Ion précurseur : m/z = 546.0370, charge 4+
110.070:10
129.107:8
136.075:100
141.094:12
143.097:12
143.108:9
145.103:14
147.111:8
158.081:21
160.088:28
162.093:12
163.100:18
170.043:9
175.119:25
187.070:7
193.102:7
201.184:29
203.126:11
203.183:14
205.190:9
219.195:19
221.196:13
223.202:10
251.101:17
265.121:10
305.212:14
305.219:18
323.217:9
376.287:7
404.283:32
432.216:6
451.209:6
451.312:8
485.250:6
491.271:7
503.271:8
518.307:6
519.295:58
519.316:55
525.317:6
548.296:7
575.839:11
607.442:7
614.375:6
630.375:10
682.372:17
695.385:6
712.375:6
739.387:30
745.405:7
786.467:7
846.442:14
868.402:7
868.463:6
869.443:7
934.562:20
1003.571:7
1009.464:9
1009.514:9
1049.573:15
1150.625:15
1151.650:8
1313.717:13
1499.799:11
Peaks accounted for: y(1) +R 175.119 | y(5) 934.562 | y(7)++ +TD 575.839 | y(8) +Y 1313.717 | y(10) +GE 1499.799 | b(1) +[iTRAQ8plex]-V 404.283 | b(2) +D 519.316 | b(3) +Y 682.372 | b(4) +G 739.387 | y(4)-NH3 485.250 | a(1) 376.287 | Y immonium 136.075 | whole tag 305.212
Putative peptide: [iTRAQ8plex]-VDYGEYTDK[iTRAQ8plex]NNVR
Est. probability: 0.99
Modified residues: an iTRAQ 8-plex tag on the N-terminus and an iTRAQ 8-plex tag on K9
Precursor error: -6.1 ppm
Share of listed intensity explained: 36%
Bond coverage: 8 of 12
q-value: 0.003
Source protein: Single-stranded DNA-binding protein, mitochondrial (SSBP1, A0ABI7YWW2)
Organism: Felis catus
Order taken from the database: T7-D8, K9-V12

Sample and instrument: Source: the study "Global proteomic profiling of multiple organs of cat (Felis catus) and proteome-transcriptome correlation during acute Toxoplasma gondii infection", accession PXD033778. The material is from Felis catus. Sample conditions: time: 7 days post-infection. Digestion: trypsin. Data acquired on TripleTOF 5600.